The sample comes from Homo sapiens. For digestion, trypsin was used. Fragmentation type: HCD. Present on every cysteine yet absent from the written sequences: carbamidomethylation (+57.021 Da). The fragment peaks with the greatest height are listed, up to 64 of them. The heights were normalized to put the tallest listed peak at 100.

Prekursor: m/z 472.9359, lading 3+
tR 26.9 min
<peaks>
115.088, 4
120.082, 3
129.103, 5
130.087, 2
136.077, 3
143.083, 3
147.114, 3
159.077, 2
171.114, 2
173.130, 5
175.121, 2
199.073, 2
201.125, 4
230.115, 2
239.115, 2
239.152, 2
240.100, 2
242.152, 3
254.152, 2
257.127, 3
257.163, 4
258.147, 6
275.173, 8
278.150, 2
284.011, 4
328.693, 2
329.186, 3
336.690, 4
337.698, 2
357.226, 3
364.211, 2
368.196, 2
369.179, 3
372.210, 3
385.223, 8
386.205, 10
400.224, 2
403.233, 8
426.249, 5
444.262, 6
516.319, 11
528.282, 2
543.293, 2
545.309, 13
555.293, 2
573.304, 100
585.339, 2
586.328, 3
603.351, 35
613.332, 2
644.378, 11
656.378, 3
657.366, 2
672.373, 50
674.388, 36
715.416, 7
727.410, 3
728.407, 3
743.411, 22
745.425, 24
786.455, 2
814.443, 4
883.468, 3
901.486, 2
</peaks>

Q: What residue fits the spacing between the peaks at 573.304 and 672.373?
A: Spacing 99.069 -> valine (V), residue mass 99.068.

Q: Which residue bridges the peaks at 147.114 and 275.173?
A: The gap is 128.059, which matches glutamine (Q), residue mass 128.059.

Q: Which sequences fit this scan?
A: RVTSEVAASLQQK (99%)

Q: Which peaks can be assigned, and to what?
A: 147.114 -> y1+ +K | 275.173 -> y2+ +Q | 403.233 -> y3+ +Q | 516.319 -> y4+ +L | 603.351 -> y5+ +S | 674.388 -> y6+ +A | 337.698 -> y6++ | 745.425 -> y7+ +A | 357.226 -> b3+ +RVT | 444.262 -> b4+ +S | 573.304 -> b5+ +E | 672.373 -> b6+ +V | 336.690 -> b6++ | 743.411 -> b7+ +A | 372.210 -> b7++ | 814.443 -> b8+ +A | 901.486 -> b9+ +S | 129.103 -> y1-H2O+ | 130.087 -> y1-NH3+ | 257.163 -> y2-H2O+ | 258.147 -> y2-NH3+ | 385.223 -> y3-H2O+ | 386.205 -> y3-NH3+ | 585.339 -> y5-H2O+ | 586.328 -> y5-NH3+ | 656.378 -> y6-H2O+ | 657.366 -> y6-NH3+ | 328.693 -> y6-H2O++ | 329.186 -> y6-NH3++ | 727.410 -> y7-H2O+ | 728.407 -> y7-NH3+ | 364.211 -> y7-H2O++ | 239.152 -> b2-NH3+ | 120.082 -> b2-NH3++ | 426.249 -> b4-H2O+ | 555.293 -> b5-H2O+ | 278.150 -> b5-H2O++ | 883.468 -> b9-H2O+ | 545.309 -> a5+ | 644.378 -> a6+ | 715.416 -> a7+ | 786.455 -> a8+ | 115.088 -> AA-CO internal | 143.083 -> AA internal | 159.077 -> AS internal | 171.114 -> VA internal | 173.130 -> VT-CO internal | 201.125 -> VT internal | 230.115 -> AAS internal | 242.152 -> LQ internal | 257.127 -> QQ internal | 400.224 -> ASLQ internal

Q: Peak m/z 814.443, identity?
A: What appears at m/z 814.443 is b8+, namely the first 8 residues (RVTSEVAA), charge 1+.

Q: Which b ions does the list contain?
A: b3, b4, b5, b6, b7, b8 and b9.

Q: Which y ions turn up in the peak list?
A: y1, y2, y3, y4, y5, y6 and y7.

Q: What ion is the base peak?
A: The ion at m/z 573.304 is b5+, corresponding to the first 5 residues (RVTSE), charge 1+.